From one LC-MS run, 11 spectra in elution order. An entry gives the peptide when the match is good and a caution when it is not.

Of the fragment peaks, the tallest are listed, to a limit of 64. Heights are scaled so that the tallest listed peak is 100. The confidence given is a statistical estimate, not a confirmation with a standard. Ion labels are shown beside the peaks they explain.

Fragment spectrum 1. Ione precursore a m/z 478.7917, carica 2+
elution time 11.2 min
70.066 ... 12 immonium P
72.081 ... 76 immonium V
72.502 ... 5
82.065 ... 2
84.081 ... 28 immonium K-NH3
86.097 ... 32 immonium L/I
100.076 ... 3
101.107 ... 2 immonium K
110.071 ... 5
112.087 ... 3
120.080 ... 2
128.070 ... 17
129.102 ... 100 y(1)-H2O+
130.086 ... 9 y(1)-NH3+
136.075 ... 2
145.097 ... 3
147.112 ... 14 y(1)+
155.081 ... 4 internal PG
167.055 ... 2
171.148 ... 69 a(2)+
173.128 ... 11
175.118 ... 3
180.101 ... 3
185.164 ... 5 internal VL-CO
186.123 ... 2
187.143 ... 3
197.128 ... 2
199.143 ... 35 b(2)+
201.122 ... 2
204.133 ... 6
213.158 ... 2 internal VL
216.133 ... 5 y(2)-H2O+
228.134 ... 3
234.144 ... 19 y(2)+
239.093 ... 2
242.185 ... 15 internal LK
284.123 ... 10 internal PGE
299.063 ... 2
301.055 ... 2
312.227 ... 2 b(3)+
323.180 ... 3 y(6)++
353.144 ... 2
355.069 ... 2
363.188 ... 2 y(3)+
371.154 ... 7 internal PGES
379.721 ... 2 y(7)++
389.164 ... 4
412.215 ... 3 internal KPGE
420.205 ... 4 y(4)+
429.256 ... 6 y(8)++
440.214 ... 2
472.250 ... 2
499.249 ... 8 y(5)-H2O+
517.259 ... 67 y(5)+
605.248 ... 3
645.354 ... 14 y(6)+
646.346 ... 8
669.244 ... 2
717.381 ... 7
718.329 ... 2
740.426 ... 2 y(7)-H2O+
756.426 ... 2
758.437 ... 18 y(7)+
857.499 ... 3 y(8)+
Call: VVLKPGESK (near certain, 99%)
Molecular formula: C43H77N11O13
Bond coverage: 8 of 8
Order not shown by the fragments: none

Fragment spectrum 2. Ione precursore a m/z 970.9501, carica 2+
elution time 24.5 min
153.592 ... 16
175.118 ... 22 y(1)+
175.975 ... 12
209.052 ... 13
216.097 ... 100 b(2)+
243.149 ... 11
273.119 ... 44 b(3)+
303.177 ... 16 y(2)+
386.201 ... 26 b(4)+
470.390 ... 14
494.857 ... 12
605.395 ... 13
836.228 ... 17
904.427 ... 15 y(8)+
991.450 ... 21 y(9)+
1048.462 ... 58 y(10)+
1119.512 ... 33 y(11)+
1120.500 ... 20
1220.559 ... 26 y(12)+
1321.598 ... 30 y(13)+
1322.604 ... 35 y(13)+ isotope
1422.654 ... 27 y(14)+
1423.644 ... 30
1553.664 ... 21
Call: NTGIMTTTAGSGNSQSQQR at M+2 (near certain, 99%)
Molecular formula: C74H127N27O32S
Bond coverage: 12 of 18
Order not shown by the fragments: N1-T2, G12-Q17

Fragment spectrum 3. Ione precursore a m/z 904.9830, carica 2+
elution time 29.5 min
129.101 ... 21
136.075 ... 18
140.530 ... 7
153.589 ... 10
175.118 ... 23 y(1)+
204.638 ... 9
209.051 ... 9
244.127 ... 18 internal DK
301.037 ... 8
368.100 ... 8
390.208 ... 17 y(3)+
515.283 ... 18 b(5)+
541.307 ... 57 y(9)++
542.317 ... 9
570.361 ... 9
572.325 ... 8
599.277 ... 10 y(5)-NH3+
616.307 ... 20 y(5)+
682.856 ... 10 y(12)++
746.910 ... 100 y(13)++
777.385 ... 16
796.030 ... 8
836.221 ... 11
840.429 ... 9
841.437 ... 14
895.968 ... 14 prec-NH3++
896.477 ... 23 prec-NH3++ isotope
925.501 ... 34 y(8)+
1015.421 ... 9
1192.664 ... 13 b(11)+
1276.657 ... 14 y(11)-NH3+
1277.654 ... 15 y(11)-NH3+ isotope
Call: SLDKAPDRPIVPESQR at M+1 (near certain, 99%)
Molecular formula: C77H130N24O26
Bond coverage: 8 of 15
Order not shown by the fragments: S1-D3, P6-D7, P9-V11, P12-E13, S14-Q15

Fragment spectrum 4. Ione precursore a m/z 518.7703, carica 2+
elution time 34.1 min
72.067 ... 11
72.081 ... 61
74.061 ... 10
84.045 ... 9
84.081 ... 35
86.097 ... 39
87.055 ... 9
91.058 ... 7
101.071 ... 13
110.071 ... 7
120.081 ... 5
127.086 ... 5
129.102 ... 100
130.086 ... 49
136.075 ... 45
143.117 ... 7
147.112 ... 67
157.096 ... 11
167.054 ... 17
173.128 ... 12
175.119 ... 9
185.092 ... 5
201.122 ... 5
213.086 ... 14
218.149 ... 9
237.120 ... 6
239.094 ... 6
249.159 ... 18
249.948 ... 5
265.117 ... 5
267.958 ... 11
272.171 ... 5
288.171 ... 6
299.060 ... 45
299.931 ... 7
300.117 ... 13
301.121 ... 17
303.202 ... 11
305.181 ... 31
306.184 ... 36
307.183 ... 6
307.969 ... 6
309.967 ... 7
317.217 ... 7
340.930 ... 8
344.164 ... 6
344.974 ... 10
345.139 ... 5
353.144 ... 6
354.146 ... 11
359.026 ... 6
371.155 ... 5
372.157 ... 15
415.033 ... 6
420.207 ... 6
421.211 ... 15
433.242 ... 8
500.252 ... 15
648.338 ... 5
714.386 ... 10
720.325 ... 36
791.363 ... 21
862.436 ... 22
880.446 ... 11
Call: not identified

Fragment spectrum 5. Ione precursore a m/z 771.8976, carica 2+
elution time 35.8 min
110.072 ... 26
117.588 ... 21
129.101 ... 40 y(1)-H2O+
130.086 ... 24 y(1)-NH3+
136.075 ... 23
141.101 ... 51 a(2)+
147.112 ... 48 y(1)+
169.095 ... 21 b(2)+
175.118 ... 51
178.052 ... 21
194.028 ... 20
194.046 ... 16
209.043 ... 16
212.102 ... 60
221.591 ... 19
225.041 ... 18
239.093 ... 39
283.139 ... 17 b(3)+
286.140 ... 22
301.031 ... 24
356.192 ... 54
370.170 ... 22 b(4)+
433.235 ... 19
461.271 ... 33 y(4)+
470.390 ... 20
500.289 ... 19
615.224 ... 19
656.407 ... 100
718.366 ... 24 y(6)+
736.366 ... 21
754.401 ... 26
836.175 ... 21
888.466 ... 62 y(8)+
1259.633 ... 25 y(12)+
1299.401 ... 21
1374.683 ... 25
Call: APNSGNLGLEQTNVK at M+1 (near certain, 98%)
Molecular formula: C64H108N20O24
Bond coverage: 7 of 14
Order not shown by the fragments: A1-P2, G5-L7, G8-L9, E10-Q11, T12-V14

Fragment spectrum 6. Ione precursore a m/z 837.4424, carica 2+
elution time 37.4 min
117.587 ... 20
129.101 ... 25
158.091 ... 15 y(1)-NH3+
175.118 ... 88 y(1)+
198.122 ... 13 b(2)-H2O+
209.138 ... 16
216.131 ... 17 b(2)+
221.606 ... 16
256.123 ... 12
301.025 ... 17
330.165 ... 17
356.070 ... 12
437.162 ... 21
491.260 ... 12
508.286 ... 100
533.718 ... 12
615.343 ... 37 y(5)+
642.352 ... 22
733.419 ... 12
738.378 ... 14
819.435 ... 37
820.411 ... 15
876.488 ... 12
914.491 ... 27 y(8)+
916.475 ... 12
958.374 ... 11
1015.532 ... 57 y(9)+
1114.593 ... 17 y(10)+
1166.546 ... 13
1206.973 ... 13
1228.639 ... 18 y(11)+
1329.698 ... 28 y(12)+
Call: SKQTNVTGLEPETLR at M+1 (near certain, 98%)
Molecular formula: C70H121N21O26
Bond coverage: 8 of 14
Order not shown by the fragments: S1-K2, G8-E10, P11-L14

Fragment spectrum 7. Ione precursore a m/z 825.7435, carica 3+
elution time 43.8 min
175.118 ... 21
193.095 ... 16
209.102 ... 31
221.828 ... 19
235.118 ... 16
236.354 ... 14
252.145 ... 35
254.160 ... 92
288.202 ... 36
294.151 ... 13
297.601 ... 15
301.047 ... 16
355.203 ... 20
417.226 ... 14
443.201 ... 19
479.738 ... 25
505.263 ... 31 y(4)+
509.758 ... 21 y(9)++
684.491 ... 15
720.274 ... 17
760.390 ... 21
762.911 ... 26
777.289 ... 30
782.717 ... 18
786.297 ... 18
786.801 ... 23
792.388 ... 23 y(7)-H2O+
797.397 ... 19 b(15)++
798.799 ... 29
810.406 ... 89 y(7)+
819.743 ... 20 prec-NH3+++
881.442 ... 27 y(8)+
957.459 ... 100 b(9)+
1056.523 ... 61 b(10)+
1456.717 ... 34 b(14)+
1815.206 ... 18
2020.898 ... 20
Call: EGLRDGTIDVIATDHAPHATQEK at M+1 (very likely, 90%)
Molecular formula: C104H168N32O38
Bond coverage: 6 of 22
Order not shown by the fragments: E1-D9, I11-D14, P17-A19, T20-K23

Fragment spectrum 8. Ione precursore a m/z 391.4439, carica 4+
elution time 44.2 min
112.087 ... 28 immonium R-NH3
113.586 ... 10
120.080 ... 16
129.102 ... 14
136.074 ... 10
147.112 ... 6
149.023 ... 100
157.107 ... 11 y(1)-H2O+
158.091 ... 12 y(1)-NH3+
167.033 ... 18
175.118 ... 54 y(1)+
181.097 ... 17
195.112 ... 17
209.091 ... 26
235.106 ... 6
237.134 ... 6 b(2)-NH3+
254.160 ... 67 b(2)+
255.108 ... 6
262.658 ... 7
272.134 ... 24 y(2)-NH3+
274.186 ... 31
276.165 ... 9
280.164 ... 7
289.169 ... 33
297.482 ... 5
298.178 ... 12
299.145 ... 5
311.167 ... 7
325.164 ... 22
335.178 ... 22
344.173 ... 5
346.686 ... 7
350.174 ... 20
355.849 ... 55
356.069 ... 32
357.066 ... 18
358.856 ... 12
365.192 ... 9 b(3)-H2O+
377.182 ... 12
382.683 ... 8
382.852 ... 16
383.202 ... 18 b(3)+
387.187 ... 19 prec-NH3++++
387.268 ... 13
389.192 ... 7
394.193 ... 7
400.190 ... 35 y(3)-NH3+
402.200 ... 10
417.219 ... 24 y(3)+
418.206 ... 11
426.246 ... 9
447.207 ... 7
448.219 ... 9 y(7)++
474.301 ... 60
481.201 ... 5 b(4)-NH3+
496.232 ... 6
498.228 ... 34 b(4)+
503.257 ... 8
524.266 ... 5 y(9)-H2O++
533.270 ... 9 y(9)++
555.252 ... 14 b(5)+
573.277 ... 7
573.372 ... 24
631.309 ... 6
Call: RPEDGIVLIDQNR + a calcium ion in place of two protons (+37.947 Da) (site open) (very likely, 90%)

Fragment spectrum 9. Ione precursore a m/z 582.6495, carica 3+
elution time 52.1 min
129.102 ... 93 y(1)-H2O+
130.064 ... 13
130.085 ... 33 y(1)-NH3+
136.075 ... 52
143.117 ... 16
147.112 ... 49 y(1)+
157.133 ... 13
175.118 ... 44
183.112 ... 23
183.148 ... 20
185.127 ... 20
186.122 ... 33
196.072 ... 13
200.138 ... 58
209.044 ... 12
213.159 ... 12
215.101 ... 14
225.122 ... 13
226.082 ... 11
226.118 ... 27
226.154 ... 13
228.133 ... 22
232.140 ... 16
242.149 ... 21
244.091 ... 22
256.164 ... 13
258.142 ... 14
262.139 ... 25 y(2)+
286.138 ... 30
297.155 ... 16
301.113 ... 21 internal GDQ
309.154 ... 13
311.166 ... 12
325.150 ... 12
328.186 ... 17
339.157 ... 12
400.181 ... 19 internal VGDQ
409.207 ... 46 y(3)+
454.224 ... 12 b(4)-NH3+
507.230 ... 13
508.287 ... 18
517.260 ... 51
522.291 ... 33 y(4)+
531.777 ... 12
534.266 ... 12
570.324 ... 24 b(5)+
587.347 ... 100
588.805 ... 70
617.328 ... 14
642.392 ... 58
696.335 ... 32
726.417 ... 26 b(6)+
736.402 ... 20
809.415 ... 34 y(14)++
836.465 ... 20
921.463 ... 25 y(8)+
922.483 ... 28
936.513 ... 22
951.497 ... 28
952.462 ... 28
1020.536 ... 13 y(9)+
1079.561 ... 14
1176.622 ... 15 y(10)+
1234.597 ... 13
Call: KVENVK[Formyl]VGDQVLFDK (likely, 80%); or K[Formyl]VENVKVGDQVLFDK (long shot, 5%)
The fragments leave the site open.

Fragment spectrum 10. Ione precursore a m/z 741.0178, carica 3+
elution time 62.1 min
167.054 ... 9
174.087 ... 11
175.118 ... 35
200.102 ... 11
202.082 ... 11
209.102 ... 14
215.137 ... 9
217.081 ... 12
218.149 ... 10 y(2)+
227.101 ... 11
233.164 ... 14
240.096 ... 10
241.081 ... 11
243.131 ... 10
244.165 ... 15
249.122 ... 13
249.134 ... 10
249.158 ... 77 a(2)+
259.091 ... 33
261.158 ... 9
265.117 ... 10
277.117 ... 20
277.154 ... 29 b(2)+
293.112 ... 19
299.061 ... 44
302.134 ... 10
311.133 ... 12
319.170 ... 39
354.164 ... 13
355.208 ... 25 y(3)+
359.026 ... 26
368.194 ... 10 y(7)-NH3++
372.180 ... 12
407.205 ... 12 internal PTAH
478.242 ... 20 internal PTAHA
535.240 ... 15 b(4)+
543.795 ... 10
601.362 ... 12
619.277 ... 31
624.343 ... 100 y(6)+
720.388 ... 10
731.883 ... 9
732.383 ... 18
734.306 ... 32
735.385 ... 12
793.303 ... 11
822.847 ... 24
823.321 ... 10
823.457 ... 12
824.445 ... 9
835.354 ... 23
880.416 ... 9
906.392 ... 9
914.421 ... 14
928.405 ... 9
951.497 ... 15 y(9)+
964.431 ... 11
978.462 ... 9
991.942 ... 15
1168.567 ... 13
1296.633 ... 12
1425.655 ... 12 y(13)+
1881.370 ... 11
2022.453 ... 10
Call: LYEELFEESEQAQPTAHAK at M+1 (near certain, 99%)
Molecular formula: C98H146N24O35
Bond coverage: 7 of 18
Order not shown by the fragments: L1-Y2, L5-F6, E7-E10, Q11-Q13, P14-A16, A18-K19

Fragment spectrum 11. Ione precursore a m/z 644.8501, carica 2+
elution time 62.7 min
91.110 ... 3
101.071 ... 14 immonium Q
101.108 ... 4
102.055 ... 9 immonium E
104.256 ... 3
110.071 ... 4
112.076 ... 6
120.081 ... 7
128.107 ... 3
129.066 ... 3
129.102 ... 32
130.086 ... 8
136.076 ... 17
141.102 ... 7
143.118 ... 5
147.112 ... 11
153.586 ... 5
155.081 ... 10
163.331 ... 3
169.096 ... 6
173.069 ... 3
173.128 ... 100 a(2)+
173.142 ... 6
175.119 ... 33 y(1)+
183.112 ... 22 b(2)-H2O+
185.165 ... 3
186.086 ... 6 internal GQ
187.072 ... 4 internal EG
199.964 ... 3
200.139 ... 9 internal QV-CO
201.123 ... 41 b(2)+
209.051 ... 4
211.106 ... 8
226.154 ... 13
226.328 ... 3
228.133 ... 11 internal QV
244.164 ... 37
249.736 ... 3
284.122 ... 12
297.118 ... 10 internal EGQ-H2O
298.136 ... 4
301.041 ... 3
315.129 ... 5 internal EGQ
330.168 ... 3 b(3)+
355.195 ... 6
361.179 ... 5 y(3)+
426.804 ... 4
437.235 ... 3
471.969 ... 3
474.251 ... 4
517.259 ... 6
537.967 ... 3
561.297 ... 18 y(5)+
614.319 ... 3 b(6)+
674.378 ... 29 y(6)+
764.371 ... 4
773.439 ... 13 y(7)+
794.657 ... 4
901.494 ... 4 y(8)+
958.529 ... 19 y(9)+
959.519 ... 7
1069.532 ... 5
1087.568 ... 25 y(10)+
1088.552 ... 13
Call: TVEGQVLSLADR at M+1 (near certain, 99%)
Molecular formula: C54H94N16O20
Bond coverage: 8 of 11
Order not shown by the fragments: T1-V2, S8-L9, A10-D11

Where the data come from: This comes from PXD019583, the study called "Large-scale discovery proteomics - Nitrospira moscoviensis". Sample: Nitrospira moscoviensis. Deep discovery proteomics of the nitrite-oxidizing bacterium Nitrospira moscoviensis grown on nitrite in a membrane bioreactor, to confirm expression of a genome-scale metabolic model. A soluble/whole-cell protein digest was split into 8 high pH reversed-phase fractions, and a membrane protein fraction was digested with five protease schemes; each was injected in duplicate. Recorded for this sample: run type: fraction series; strain: M-1; genome: NZ_CP011801.1; material: cells; medium: NOB mineral salts medium with nitrite; setting: membrane bioreactor, steady state; extract: soluble protein fraction, high pH reversed-phase fractionated; fraction: high pH fraction 3. Peptides were generated by digestion with trypsin. The instrument used was Q Exactive.